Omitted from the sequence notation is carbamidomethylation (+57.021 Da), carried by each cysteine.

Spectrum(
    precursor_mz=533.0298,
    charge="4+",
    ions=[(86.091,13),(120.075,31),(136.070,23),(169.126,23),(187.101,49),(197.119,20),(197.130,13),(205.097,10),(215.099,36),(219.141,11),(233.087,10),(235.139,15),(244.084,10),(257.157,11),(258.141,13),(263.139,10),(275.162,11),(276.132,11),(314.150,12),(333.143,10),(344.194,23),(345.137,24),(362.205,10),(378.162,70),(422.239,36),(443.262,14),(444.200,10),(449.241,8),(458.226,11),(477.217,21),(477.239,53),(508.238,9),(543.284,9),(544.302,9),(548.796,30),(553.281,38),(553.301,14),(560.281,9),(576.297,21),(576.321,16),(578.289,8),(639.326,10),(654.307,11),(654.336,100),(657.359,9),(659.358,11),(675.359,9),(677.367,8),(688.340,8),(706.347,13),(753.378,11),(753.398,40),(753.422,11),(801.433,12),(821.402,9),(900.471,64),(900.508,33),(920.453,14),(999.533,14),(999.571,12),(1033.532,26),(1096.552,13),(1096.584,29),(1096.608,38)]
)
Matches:
#1 DVYVVTDQIPVFVTMFQK (high)
Chemical formula: C100H153N21O28S
Precursor error: -0.6 ppm
Matched intensity: 53%
Cleavages seen: 12 of 17
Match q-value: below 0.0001
Source protein: Transmembrane glycoprotein NMB (GPNMB, Q14956)
Position in protein: 228-245
Organism: Homo sapiens
Neutral mass: 2128.090 Da
Order taken from the database: D1-V2, T6-Q8, F16-K18
Assigned peaks: int(PV) at 197.13, b2 at 215.10, y2-NH3 at 258.14, int(VY) at 263.14, int(FQ) at 276.13, int(PVF) at 344.19, int(VYV) at 362.21, b3 at 378.16, y3 at 422.24, int(PVFV) at 443.26, a4 at 449.24, int(TDQI) at 458.23, b4 at 477.24, y9++ at 548.80, y4 at 553.28, b5 at 576.30, y5 at 654.34, y6 at 753.40, y7 at 900.47, b8 at 920.45, y8 at 999.53, b9 at 1033.53, y9 at 1096.58

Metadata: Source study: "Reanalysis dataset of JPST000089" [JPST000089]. Sample from Homo sapiens. Conditions of this sample: strain: TIG-120; material: dermal fibroblast cells. Proteins were cut into peptides with trypsin. Instrument = TripleTOF 5600.